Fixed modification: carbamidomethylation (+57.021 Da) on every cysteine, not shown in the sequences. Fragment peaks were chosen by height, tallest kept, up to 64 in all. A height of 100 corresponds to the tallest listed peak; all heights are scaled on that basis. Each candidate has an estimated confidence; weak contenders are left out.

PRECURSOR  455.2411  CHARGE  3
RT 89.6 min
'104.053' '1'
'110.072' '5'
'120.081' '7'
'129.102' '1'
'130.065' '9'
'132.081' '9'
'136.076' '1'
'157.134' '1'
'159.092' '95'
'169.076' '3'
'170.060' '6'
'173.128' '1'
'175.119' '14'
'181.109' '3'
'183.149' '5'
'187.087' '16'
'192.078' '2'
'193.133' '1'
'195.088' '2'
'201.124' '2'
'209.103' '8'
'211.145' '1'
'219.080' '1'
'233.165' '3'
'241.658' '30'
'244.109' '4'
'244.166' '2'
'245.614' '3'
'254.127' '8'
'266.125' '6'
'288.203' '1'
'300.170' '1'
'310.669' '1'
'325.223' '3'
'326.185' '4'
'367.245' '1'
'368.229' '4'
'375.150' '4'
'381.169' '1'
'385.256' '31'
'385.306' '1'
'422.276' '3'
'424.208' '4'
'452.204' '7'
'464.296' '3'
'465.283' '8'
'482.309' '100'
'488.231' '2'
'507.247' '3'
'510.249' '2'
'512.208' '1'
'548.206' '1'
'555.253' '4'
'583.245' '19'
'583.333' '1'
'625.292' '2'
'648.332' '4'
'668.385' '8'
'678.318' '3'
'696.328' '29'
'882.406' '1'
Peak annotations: immonium M at 104.053, immonium H at 110.072, immonium W at 159.092, y1 at 175.119, a2 at 181.109, internal PI-CO at 183.149, y3(2+) at 193.133, internal HG at 195.088, b2 at 209.103, internal PI at 211.145, y4(2+) at 241.658, internal GW at 244.109, b3 at 266.125, y2 at 288.203, internal LW at 300.170, y5-NH3(2+) at 326.185, y3-H2O at 367.245, y3-NH3 at 368.229, internal GWM at 375.150, internal HGW at 381.169, y3 at 385.256, a4 at 424.208, b4 at 452.204, y4-H2O at 464.296, y4-NH3 at 465.283, y4 at 482.309, internal GWML at 488.231, internal HGWM at 512.208, a5 at 555.253, b5 at 583.245, y5 at 668.385, b6-H2O at 678.318, b6 at 696.328, b7 at 882.406
Assignment: AHGWMLWPPIR
Estimated probability: 0.65
Other contenders: AHGWMIWPPIR [0.35]
Mass alone cannot separate the I and L versions.
Measured neutral mass: 1362.701 Da

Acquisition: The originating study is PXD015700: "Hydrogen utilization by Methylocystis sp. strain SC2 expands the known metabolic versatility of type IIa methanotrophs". The sample is from Methylocystis hydrogenophila. The study tests whether the type IIa methanotroph Methylocystis sp. strain SC2 can use hydrogen together with methane to raise biomass and protein yield. Cultures were grown at different CH4/O2 ratios with or without added H2, and their proteomes were compared by label-free proteomics. Experimental condition: strain: SC2; material: cells. The digesting enzyme was trypsin. Mass spectrometer used: Q Exactive.